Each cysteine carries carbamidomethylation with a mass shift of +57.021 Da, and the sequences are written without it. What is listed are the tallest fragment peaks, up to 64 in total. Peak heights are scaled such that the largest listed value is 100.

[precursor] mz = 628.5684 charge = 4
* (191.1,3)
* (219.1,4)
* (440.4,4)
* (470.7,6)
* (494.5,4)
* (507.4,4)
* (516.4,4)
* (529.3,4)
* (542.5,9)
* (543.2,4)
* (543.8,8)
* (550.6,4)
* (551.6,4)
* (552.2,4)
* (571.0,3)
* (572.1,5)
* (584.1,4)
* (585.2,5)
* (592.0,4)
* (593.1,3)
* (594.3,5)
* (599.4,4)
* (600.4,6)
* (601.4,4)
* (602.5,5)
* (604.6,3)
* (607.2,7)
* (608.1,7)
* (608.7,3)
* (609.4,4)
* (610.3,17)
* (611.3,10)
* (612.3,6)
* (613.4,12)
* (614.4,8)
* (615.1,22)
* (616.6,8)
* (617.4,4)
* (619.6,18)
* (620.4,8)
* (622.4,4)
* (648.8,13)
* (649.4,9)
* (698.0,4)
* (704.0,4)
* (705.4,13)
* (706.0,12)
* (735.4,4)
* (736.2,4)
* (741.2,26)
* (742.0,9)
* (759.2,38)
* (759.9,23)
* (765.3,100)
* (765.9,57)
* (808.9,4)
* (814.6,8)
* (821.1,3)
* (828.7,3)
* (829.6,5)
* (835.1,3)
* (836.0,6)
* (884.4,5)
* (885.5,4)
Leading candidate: SMAIHWGTFALANEHYLEPPVK, 0.99
Calculated mass: 2510.2417 Da
Intensity explained: 20%
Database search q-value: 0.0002
Observed mass: 2510.244 Da
What each peak is: 191.1 [a2]; 219.1 [b2]; 440.4 [y4]; 613.4 [y10++]; 648.8 [y11++]; 705.4 [y12++]; 741.2 [y13++]; 759.2 [y20-H2O+++]; 814.6 [y14++]; 884.4 [b8]

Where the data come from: Sample conditions: run type: standard; material: synthetic tryptic peptide pool. Fragmentation: CID; instrument: Orbitrap Fusion ETD. Low-resolution MS/MS; allow 0.5 m/z on fragment masses. Material: synthetic peptides.